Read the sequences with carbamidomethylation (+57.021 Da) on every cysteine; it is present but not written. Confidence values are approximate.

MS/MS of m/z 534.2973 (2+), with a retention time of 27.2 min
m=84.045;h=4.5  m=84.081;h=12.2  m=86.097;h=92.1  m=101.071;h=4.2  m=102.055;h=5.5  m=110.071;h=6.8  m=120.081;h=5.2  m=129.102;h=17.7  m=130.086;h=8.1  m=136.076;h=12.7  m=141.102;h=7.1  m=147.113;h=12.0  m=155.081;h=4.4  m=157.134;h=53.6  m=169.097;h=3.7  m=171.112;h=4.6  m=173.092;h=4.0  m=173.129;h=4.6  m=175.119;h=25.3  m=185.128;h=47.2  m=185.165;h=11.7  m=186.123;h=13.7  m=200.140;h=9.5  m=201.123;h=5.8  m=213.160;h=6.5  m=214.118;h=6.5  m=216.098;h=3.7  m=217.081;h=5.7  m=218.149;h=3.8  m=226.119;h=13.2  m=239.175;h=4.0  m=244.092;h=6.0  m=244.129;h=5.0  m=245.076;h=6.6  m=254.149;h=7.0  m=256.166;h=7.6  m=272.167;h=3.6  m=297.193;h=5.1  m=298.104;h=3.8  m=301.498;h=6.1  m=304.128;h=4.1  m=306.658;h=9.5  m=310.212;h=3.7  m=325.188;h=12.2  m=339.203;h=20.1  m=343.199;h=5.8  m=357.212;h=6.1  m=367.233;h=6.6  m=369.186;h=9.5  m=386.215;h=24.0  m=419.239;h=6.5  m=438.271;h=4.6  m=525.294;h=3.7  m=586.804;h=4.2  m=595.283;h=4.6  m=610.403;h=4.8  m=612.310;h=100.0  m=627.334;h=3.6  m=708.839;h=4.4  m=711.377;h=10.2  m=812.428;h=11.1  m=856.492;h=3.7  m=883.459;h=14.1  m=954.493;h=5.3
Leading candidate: IAATVPEPNR
Posterior probability: 0.99
Share of listed intensity explained: 67%; Bonds covered: 7 of 9
Annotated peaks: 175.119: y1, 386.215: y3, 612.310: y5, 306.658: y5^2, 711.377: y6, 812.428: y7, 883.459: y8, 954.493: y9, 185.128: b2, 256.166: b3, 357.212: b4, 369.186: y3-NH3, 595.283: y5-NH3, 339.203: b4-H2O, 438.271: b5-H2O, 157.134: a2, 525.294: parent-H2O^2, 155.081: int AT-H2O, 173.092: int AT, 173.129: int TV-CO, 201.123: int TV, 226.119: int AAT-H2O, 244.129: int AAT, 343.199: int AATV, 84.045: immonium E-H2O, 86.097: immonium L/I, 102.055: immonium E

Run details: Sample from Streptomyces peucetius subsp. caesius. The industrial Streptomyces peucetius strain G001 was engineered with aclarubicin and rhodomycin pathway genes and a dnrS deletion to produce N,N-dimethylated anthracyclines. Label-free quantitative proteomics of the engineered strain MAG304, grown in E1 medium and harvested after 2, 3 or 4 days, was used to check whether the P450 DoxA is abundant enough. Cleaved with trypsin. The spectra come from Q Exactive HF, and fragmentation was by HCD.